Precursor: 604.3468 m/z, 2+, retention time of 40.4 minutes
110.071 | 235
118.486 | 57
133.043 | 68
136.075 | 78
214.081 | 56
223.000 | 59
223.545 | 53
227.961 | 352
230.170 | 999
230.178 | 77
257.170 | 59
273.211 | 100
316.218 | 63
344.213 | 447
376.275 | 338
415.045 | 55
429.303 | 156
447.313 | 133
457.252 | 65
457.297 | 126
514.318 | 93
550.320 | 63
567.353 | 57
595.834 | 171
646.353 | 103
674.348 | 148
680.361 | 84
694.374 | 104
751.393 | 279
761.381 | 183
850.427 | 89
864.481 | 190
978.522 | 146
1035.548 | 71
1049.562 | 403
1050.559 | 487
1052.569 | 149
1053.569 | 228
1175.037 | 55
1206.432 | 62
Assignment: [TMT6plex]-NLGC[Carbamidomethyl]SAK[TMT6plex] 0.99
Modified residues: a TMT 6/10/11-plex tag on the N-terminus, carbamidomethylation on C4 and a TMT 6/10/11-plex tag on K7 | Formula: C45[13C]8H92N12[15N]2O15S | Calculated mass: 1206.6796 Da | Error: -0.5 ppm | Organism: Drosophila melanogaster | Neutral mass: 1206.679 Da | Residues whose order the peaks leave open: none
Ions assigned:
133.043	imm. C(cam)
230.170	cleaved tag
316.218	a1
344.213	b1
376.275	y1
429.303	a2
447.313	y2
457.297	b2
514.318	b3
595.834	parent-NH3++
646.353	a4
674.348	b4
694.374	y4
751.393	y5
761.381	b5
864.481	y6

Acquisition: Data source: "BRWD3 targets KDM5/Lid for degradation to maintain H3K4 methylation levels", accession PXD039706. The sample was sourced from Drosophila melanogaster. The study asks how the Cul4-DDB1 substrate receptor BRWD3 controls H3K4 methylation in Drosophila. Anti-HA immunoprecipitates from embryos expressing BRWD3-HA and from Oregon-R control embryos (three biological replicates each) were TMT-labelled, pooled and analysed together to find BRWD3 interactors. Recorded for this sample: material: embryos; time: 18-24 h after egg laying; extract: anti-HA immunoprecipitation; mixed conditions: BRWD3-HA IP and Oregon-R control IP, 3 replicates each. Peptides were produced with trypsin as the protease. Mass spectrometer: Orbitrap Fusion. Fragmentation method: HCD.